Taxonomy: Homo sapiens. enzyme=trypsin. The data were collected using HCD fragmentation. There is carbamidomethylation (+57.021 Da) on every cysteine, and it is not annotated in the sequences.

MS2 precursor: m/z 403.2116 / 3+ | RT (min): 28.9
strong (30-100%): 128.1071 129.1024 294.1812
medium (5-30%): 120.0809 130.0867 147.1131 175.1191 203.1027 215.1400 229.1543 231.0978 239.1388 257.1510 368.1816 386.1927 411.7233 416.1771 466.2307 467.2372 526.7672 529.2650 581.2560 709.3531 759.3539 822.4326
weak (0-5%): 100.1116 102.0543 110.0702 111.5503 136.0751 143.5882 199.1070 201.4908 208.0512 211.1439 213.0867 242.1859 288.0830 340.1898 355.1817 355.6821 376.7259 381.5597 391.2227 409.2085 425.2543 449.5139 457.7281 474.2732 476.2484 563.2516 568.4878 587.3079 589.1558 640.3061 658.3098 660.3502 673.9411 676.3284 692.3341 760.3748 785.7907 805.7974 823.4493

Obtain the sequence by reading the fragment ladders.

In neutral form, the 3+ precursor at m/z 403.2116 has a mass of 1206.613 Da.

y series (read from the C-terminus; start 19.018, water plus a proton):
y1 147.1131: +128.0953 = K
y2 294.1812: +147.0681 = F
y3 409.2085: +115.0273 = D
y4 466.2307: +57.0222 = G
y5 581.2560: +115.0253 = D
y6 709.3531: +128.0971 = K
y7 822.4326: +113.0795 = L/I
Remaining mass between the last y ion and MH+: 385.19 = a gap, not read here

Start at 1.007 (a proton) and follow the b series from the N-terminus:
b2 257.1510: +256.1437 = maybe K + Q; order not shown
b3 386.1927: +129.0417 = E

Together the steps give [256.1437]ELKDGDFK, with each open stretch written as its mass. Read L as L or I.

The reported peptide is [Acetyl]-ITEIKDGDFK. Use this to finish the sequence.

256.1437 = [Acetyl]-IT (calculated 256.142)
Calculated mass 1206.613 Da; observed 1206.613 Da.

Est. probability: 99%
Fragment assignments:
- 102.0543: E immonium
- 120.0809: F immonium
- 128.1071: a1
- 129.1024: y1-H2O
- 130.0867: y1-NH3
- 147.1131: y1
- 203.1027: int(TE-CO)
- 213.0867: int(TE-H2O)
- 229.1543: a2
- 231.0978: int(TE)
- 239.1388: b2-H2O
- 242.1859: int(IK)
- 257.1510: b2
- 288.0830: int(DGD)
- 294.1812: y2
- 355.1817: y6^2
- 368.1816: b3-H2O
- 386.1927: b3
- 409.2085: y3
- 411.7233: y7^2
- 416.1771: int(KDGD)
- 457.7281: b8^2
- 466.2307: y4
- 467.2372: y8-H2O^2
- 476.2484: y8^2
- 526.7672: y9^2
- 563.2516: y5-H2O
- 581.2560: y5
- 692.3341: y6-NH3
- 709.3531: y6
- 822.4326: y7